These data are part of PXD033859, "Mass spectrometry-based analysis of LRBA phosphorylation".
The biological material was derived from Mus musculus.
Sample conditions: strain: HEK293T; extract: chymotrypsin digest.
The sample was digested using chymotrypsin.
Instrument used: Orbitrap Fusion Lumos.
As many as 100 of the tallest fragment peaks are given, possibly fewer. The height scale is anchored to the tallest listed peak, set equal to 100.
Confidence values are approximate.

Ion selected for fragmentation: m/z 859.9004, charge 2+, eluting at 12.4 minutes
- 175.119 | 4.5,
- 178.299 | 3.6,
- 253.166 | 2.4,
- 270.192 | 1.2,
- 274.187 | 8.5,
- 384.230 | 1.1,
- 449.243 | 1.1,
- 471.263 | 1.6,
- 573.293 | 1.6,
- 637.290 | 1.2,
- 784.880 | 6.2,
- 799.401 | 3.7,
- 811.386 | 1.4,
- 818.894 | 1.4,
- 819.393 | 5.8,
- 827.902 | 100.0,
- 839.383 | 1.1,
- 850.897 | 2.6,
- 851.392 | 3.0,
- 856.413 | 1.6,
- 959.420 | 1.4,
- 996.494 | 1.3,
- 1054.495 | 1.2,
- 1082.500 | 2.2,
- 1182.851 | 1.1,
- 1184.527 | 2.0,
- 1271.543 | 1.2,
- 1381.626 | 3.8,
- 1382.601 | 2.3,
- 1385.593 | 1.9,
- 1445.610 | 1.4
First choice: LRNSPQC[Carbamidomethyl]PESM[Oxidation]EVR
Confidence: 99%
Other candidates: n/a
PTMs: carbamidomethylation on C7 and oxidation on M11; Molecular formula: C68H115N23O25S2; Bonds covered: 7 of 13; Organism: Mus musculus; Measured neutral mass: 1717.786 Da; Peptide ends: one end was not made by the enzyme; Residues whose order the peaks leave open: L1-R2, P5-C7, P8-E9, S10-E12
Peak labels: 175.119 [y1+], 253.166 [b2-NH3+], 270.192 [b2+], 274.187 [y2+], 384.230 [b3+], 471.263 [b4+], 573.293 [y5-CH4SO+], 637.290 [y5+], 827.902 [precursor-CH4SO++], 839.383 [b7-NH3+], 850.897 [precursor-H2O++], 851.392 [precursor-NH3++], 856.413 [b7+], 959.420 [y8-CH4SO+], 1082.500 [b9+], 1184.527 [y10-CH4SO+], 1445.610 [b12+]